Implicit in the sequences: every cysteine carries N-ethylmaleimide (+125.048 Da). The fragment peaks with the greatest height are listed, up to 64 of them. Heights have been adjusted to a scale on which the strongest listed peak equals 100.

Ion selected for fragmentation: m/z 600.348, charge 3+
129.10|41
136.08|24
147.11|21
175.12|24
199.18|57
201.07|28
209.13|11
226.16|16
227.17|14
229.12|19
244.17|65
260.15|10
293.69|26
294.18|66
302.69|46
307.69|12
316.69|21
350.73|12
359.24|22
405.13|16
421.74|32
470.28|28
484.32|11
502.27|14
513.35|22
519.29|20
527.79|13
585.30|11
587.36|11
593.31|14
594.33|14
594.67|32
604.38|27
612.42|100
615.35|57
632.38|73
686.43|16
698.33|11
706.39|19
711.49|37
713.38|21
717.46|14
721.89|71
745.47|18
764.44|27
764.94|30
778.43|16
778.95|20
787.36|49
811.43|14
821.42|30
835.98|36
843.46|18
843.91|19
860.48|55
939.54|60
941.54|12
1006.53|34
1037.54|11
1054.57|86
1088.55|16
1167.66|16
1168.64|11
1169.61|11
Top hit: QYK(+42.05)GIIDCVVRIPK
Estimated confidence: probable, 85%
Bonds covered: 10 of 13 | Measured neutral mass: 1798.022 Da | Order taken from the database: Q1-G4
Annotation: 612.42 -> y5; 1054.57 -> y8; 632.38 -> b5; 721.89 -> b11^2; 244.17 -> y2; 939.54 -> y7; 199.18 -> internal II-CO; 615.35 -> b5-NH3; 860.48 -> b7; 129.10 -> y1-H2O; 711.49 -> y6; 421.74 -> b7-H2O^2; 594.67 -> prec-NH3^3; 470.28 -> y7^2; 604.38 -> a5; 136.08 -> Imm-Y; 513.35 -> y4; 713.38 -> b11-NH3^2; 147.11 -> y1; 316.69 -> b5^2; 519.29 -> b4; 229.12 -> internal ID; 745.47 -> b6; 843.46 -> b7-NH3; 1167.66 -> y9; 1088.55 -> b8; 226.16 -> y2-H2O; 227.17 -> internal II; 717.46 -> a6; 527.79 -> y8^2; 307.69 -> b5-H2O^2; 585.30 -> b9-H2O^2; 1037.54 -> y8-NH3; 260.15 -> b4^2

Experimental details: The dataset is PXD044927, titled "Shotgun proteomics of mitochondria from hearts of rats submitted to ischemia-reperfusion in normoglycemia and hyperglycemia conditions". The sample originates from Rattus norvegicus. Experimental condition: material: cardiac mitochondria; treatment: ex vivo ischemia-reperfusion; medium: hyperglycemic Krebs-Henseleit buffer. enzyme=trypsin. Tandem mass spectra were obtained on Q Exactive HF.